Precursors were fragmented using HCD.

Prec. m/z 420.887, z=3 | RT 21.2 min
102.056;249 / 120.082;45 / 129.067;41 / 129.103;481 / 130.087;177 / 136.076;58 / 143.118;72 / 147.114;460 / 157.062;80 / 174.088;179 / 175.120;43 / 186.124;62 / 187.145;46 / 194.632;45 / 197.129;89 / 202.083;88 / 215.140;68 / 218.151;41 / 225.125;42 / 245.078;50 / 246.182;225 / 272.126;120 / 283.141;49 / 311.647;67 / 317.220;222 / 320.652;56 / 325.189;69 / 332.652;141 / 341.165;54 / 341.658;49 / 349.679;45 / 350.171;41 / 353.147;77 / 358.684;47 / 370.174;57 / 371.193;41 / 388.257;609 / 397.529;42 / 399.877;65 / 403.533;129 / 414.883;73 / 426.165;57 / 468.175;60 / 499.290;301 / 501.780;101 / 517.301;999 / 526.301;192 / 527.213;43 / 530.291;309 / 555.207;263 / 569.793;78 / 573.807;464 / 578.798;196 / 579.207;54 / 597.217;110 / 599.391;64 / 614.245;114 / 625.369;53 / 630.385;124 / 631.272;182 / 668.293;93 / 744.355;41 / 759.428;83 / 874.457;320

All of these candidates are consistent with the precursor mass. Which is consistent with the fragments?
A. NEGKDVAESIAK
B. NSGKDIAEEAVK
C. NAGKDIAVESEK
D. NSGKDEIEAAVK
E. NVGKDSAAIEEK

(D)

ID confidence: 99%
Labelled peaks: 102.056 -> immonium E, 129.103 -> y1-18, 130.087 -> y1-17, 147.114 -> y1, 174.088 -> a2, 186.124 -> GK internal, 194.632 -> y4(2+), 202.083 -> b2, 245.078 -> DE internal, 246.182 -> y2, 272.126 -> EAA internal, 317.220 -> y3, 370.174 -> b4-17, 371.193 -> EAAV internal, 388.257 -> y4, 414.883 -> precursor-18(3+), 499.290 -> y5-18, 501.780 -> y9(2+), 517.301 -> y5, 530.291 -> y10(2+), 573.807 -> y11(2+), 614.245 -> b6-17, 630.385 -> y6, 631.272 -> b6, 744.355 -> b7, 759.428 -> y7, 874.457 -> y8